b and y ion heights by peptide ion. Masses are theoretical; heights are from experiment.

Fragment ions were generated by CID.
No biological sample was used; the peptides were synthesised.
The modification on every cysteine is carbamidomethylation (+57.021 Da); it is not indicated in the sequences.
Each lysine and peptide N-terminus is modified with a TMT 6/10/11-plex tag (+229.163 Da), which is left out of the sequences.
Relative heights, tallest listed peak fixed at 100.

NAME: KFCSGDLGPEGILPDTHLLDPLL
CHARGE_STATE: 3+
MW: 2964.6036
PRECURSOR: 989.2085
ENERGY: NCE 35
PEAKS
MZ = 342.239 int = 5 ann = y3
MZ = 577.307 int = 36 ann = b6 2+
MZ = 587.428 int = 3 ann = b1
MZ = 633.849 int = 13 ann = b7 2+
MZ = 662.360 int = 13 ann = b8 2+
MZ = 710.887 int = 3 ann = b9 2+
MZ = 734.497 int = 3 ann = b2
MZ = 775.408 int = 26 ann = b10 2+
MZ = 803.919 int = 46 ann = b11 2+
MZ = 821.956 int = 3 ann = y15 2+
MZ = 850.467 int = 3 ann = y16 2+
MZ = 860.461 int = 72 ann = b12 2+
MZ = 907.009 int = 5 ann = y17 2+
MZ = 917.003 int = 100 ann = b13 2+
MZ = 921.540 int = 13 ann = y8
MZ = 1023.043 int = 36 ann = b15 2+
MZ = 1073.566 int = 8 ann = b16 2+
MZ = 1133.620 int = 23 ann = y10
MZ = 1142.096 int = 8 ann = b17 2+
MZ = 1153.608 int = 10 ann = b6
MZ = 1198.638 int = 10 ann = b18 2+
MZ = 1246.704 int = 10 ann = y11
MZ = 1255.180 int = 8 ann = b19 2+
MZ = 1266.692 int = 8 ann = b7
MZ = 1312.693 int = 59 ann = b20 2+
MZ = 1323.713 int = 8 ann = b8
MZ = 1359.788 int = 3 ann = y12
MZ = 1416.810 int = 5 ann = y13
MZ = 1417.762 int = 3 ann = b22 2+
MZ = 1813.011 int = 3 ann = y17
$$$$

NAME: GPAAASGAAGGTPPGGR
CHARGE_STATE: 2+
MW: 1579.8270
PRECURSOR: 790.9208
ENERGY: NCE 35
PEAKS
MZ = 287.192 int = 12 ann = b1
MZ = 289.162 int = 1 ann = y3
MZ = 384.244 int = 3 ann = b2
MZ = 386.215 int = 4 ann = y4
MZ = 449.230 int = 7 ann = y11 2+
MZ = 455.282 int = 22 ann = b3
MZ = 483.267 int = 48 ann = y5
MZ = 526.319 int = 36 ann = b4
MZ = 584.315 int = 4 ann = y6
MZ = 597.356 int = 27 ann = b5
MZ = 641.337 int = 5 ann = y7
MZ = 647.829 int = 2 ann = y16 2+
MZ = 684.388 int = 16 ann = b6
MZ = 698.358 int = 19 ann = y8
MZ = 741.409 int = 17 ann = b7
MZ = 769.395 int = 100 ann = y9
MZ = 812.446 int = 18 ann = b8
MZ = 840.432 int = 7 ann = y10
MZ = 883.484 int = 20 ann = b9
MZ = 897.454 int = 20 ann = y11
MZ = 940.505 int = 12 ann = b10
MZ = 984.486 int = 37 ann = y12
MZ = 997.526 int = 14 ann = b11
MZ = 1055.523 int = 45 ann = y13
MZ = 1098.574 int = 62 ann = b12
MZ = 1126.560 int = 16 ann = y14
MZ = 1197.597 int = 4 ann = y15
MZ = 1294.650 int = 28 ann = y16
MZ = 1406.723 int = 5 ann = b16
$$$$

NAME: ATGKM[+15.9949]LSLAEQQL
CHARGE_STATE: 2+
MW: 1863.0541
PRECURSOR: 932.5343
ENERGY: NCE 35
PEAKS
MZ = 582.347 int = 3 ann = b7 2+
MZ = 638.889 int = 5 ann = b8 2+
MZ = 674.407 int = 9 ann = b9 2+
MZ = 738.928 int = 16 ann = b10 2+
MZ = 788.415 int = 3 ann = y7
MZ = 802.958 int = 19 ann = b11 2+
MZ = 816.534 int = 3 ann = b4
MZ = 866.987 int = 34 ann = b12 2+
MZ = 901.499 int = 100 ann = y8
MZ = 1076.654 int = 3 ann = b6
MZ = 1163.686 int = 2 ann = b7
MZ = 1276.770 int = 3 ann = b8
MZ = 1347.807 int = 3 ann = b9
MZ = 1476.850 int = 3 ann = b10
$$$$

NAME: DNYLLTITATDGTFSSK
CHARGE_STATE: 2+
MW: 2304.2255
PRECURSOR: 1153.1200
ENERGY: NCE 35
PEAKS
MZ = 345.197 int = 5 ann = b1
MZ = 376.276 int = 5 ann = y1
MZ = 459.240 int = 10 ann = b2
MZ = 463.308 int = 4 ann = y2
MZ = 550.340 int = 10 ann = y3
MZ = 622.303 int = 21 ann = b3
MZ = 697.408 int = 6 ann = y4
MZ = 735.387 int = 43 ann = b4
MZ = 798.456 int = 4 ann = y5
MZ = 848.472 int = 45 ann = b5
MZ = 855.477 int = 100 ann = y6
MZ = 949.519 int = 29 ann = b6
MZ = 970.504 int = 13 ann = y7
MZ = 981.025 int = 1 ann = y16 2+
MZ = 1062.603 int = 31 ann = b7
MZ = 1071.552 int = 25 ann = y8
MZ = 1142.589 int = 22 ann = y9
MZ = 1163.651 int = 6 ann = b8
MZ = 1234.688 int = 7 ann = b9
MZ = 1243.637 int = 73 ann = y10
MZ = 1335.736 int = 4 ann = b10
MZ = 1356.721 int = 27 ann = y11
MZ = 1450.763 int = 48 ann = b11
MZ = 1457.769 int = 43 ann = y12
MZ = 1507.784 int = 1 ann = b12
MZ = 1570.853 int = 17 ann = y13
MZ = 1608.832 int = 3 ann = b13
MZ = 1683.937 int = 7 ann = y14
MZ = 1755.900 int = 3 ann = b14
MZ = 1847.000 int = 1 ann = y15
MZ = 1929.964 int = 1 ann = b16
MZ = 1961.043 int = 5 ann = y16
$$$$